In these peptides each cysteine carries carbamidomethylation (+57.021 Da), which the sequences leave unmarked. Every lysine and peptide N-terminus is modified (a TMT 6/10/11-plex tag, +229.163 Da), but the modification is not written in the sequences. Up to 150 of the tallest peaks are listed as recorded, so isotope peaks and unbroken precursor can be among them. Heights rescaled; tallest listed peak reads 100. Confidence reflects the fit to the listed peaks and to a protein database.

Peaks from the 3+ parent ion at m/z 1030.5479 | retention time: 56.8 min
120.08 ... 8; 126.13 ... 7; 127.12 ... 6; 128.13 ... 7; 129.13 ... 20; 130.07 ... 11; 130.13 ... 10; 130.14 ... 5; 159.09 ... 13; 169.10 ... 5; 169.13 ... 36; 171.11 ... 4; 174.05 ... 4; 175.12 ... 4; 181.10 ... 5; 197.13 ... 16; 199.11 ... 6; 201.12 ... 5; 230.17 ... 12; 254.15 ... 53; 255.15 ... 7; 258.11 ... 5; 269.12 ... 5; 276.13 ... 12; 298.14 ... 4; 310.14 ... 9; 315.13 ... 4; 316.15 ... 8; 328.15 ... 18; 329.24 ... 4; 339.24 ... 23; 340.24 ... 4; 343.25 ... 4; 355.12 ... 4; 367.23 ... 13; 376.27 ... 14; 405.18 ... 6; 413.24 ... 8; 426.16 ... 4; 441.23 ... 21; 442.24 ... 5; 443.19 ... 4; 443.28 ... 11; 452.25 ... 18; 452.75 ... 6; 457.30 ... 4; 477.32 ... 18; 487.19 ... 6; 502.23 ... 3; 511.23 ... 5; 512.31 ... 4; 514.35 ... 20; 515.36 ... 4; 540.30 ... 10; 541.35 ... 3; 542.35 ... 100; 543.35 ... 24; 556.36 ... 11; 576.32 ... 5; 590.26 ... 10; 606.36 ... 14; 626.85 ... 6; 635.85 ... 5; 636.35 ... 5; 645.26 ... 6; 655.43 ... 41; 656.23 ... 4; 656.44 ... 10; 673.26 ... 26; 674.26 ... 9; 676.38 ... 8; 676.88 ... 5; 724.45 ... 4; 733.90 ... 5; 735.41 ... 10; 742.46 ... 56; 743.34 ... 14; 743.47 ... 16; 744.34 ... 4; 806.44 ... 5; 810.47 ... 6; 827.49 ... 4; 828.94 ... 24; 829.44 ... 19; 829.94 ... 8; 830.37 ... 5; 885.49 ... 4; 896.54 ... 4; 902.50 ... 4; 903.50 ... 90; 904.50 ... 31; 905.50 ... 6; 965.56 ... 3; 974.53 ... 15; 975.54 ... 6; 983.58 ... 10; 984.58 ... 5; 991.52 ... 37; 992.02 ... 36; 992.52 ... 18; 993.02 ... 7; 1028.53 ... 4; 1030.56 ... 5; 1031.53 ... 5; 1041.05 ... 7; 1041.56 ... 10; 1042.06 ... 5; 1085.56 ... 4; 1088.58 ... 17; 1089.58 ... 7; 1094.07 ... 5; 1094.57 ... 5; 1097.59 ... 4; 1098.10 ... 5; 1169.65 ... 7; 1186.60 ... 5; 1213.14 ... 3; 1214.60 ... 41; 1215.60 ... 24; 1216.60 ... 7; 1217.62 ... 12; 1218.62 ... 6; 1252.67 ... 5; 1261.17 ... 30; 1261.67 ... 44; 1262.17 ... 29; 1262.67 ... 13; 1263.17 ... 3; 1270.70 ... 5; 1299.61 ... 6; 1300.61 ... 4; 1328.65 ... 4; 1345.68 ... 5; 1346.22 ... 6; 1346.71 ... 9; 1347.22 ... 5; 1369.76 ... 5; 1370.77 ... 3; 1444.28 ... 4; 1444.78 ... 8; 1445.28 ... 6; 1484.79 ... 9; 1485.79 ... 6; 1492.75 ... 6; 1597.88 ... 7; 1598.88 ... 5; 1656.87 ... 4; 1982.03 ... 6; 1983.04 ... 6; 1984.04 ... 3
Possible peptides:
#1 LNVVSPGSWTVDIFQENAPAEETK - 99%
Theoretical neutral mass: 3088.6123 Da
Precursor error: +3.1 ppm
Neutral mass: 3088.622 Da
Assigned peaks:
immonium F: 120.08
tag reporter: 126.13
tag reporter: 127.12
tag reporter: 128.13
tag reporter: 129.13
tag reporter: 130.13
tag reporter: 130.14
immonium W: 159.09
cleaved tag: 230.17
int. PAE: 298.14
int. ENA: 315.13
int. TVD: 316.15
b1: 343.25
y1: 376.27
int. FQE: 405.18
int. QENA: 443.19
y6++: 452.25
y6++ isotope: 452.75
b2: 457.30
y2: 477.32
int. WTVD: 502.23
b3: 556.36
y3: 606.36
b4: 655.43
b4 isotope: 656.44
b5-H2O: 724.45
y4: 735.41
b5: 742.46
b5 isotope: 743.47
y5: 806.44
y6-H2O: 885.49
b7: 896.54
y6: 903.50
y6 isotope: 904.50
y6 2nd isotope: 905.50
b8-H2O: 965.56
y7: 974.53
y7 isotope: 975.54
b8: 983.58
b8 isotope: 984.58
y8: 1088.58
y8 isotope: 1089.58
b9: 1169.65
y9: 1217.62
y9 isotope: 1218.62
b10: 1270.70
y10-NH3: 1328.65
y10: 1345.68
b11: 1369.76
b11 isotope: 1370.77
b12: 1484.79
b12 isotope: 1485.79
y11: 1492.75
b13: 1597.88
b13 isotope: 1598.88

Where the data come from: Species: Oceanidesulfovibrio marinus. Sample conditions: run type: fraction series; strain: CS1; material: cells. For digestion, trypsin was used. For these measurements the instrument was Q Exactive Plus and fragmentation was done by HCD.